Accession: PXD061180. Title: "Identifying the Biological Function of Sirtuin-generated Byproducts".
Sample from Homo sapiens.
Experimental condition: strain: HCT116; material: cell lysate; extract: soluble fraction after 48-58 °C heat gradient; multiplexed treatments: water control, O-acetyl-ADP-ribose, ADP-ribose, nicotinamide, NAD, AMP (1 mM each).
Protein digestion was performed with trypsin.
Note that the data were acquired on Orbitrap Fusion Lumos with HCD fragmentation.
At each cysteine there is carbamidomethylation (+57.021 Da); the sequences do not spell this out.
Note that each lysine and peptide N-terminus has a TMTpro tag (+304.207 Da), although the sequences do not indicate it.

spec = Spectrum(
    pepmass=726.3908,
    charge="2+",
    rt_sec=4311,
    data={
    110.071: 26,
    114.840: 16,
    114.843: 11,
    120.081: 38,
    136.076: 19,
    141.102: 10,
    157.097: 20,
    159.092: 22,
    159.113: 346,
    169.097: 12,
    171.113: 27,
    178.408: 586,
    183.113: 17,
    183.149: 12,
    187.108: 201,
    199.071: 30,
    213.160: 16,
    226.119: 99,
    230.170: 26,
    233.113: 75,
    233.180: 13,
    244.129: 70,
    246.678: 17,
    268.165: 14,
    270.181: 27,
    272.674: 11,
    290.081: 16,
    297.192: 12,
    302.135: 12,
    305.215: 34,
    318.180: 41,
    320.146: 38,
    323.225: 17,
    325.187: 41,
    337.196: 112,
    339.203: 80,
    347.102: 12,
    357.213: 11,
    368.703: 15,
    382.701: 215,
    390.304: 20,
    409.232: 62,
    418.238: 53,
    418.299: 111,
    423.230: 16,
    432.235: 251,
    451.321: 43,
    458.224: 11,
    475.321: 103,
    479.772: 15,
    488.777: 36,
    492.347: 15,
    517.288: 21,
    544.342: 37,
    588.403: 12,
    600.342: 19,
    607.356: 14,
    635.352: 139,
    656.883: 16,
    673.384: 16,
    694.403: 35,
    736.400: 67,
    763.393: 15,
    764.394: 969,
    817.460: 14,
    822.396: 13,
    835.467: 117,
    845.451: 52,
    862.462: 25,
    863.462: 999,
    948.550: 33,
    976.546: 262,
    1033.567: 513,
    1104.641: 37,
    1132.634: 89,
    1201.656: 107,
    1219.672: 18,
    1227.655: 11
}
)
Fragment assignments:
* 233.113 = y2 +VD
* 320.146 = y3 +S
* 418.299 = b1 +L
* 475.321 = b2 +G
* 635.352 = b3 +C
* 764.394 = b4 +E
* 863.462 = b5 +V
* 976.546 = b6 +L
* 1033.567 = b7 +G
* 1132.634 = b8 +V
* 1219.672 = b9 +S
* 302.135 = y3-H2O
* 458.224 = y5-H2O
* 845.451 = b5-H2O
* 1201.656 = b9-H2O
* 390.304 = a1
* 607.356 = a3
* 736.400 = a4
* 835.467 = a5
* 948.550 = a6
* 1104.641 = a8
* 157.097 = internal GV
* 159.113 = internal VS-CO
* 169.097 = internal VS-H2O
* 171.113 = internal LG
* 187.108 = internal VS
* 213.160 = internal VL
* 226.119 = internal GVS-H2O
* 244.129 = internal GVS
* 270.181 = internal VLG
* 290.081 = internal CE
* 347.102 = internal GCE
* 357.213 = internal LGVS
* 305.215 = whole tag
Candidate: LGCEVLGVSVD
Conf.: near certain
Formula: C56[13C]7H107N13[15N]2O21S | Calculated monoisotopic mass: 1450.7662 Da | Matched intensity: 69% | Bonds covered: 9 of 10 | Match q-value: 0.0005 | Protein: Peroxiredoxin-2 (PRDX2, P32119) | Protein positions: 68-78 | Organism: Homo sapiens | Observed mass: 1450.767 Da | Order not shown by the fragments: V10-D11